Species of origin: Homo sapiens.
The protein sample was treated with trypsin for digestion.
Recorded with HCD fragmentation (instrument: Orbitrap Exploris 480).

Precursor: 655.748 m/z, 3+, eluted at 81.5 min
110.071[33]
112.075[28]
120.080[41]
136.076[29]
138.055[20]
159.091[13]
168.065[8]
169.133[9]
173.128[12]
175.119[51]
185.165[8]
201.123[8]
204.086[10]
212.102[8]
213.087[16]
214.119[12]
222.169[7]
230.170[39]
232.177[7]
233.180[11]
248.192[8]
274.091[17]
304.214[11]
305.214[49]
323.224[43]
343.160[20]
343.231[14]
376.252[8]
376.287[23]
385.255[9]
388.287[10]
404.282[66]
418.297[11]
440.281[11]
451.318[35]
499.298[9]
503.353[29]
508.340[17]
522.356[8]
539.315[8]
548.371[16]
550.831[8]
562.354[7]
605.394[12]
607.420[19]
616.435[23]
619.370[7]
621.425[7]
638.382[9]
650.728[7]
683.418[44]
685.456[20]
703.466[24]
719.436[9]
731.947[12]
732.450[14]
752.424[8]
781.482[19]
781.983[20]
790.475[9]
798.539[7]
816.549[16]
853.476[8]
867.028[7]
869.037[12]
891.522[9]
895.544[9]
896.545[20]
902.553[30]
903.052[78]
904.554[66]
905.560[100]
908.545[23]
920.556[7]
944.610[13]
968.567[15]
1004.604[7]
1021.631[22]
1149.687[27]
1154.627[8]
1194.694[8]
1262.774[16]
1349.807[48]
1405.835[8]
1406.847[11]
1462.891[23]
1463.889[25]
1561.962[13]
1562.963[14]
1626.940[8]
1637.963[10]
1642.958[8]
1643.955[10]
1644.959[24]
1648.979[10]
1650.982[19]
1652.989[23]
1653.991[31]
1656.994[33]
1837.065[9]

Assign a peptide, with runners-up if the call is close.
(tmtpro)-VVISLQLTAEK(tmtpro)R (confident, 99%)

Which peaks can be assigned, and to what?
y1 = 175.119, y2²⁺ = 304.214, intact tag = 305.214, a1 = 376.287, b1 = 404.282, b2 = 503.353, y2 = 607.420, b3 = 616.435, b4-H2O = 685.456, b4 = 703.466, y3-NH3 = 719.436, y10²⁺ = 731.947, y10²⁺ M+1 = 732.450, y11²⁺ = 781.482, y11²⁺ M+1 = 781.983, y4-NH3 = 790.475, b5-H2O = 798.539, b5 = 816.549, y5-NH3 = 891.522, y5 = 908.545, b6 = 944.610, y6-NH3 = 1004.604, y6 = 1021.631, y7 = 1149.687, y8 = 1262.774, y9 = 1349.807, y10 = 1462.891, y10 M+1 = 1463.889, y11 = 1561.962, y11 M+1 = 1562.963

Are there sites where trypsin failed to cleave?
The missed-cleavage count is 1, with no cut after K11.

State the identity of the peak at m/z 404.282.
m/z 404.282 is due to b1, that is, the first residue (V), charge 1+.

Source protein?
Peroxiredoxin-6 (PRDX6, P30041), residues 163 to 174.

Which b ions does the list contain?
b1, b2, b3, b4, b5 and b6.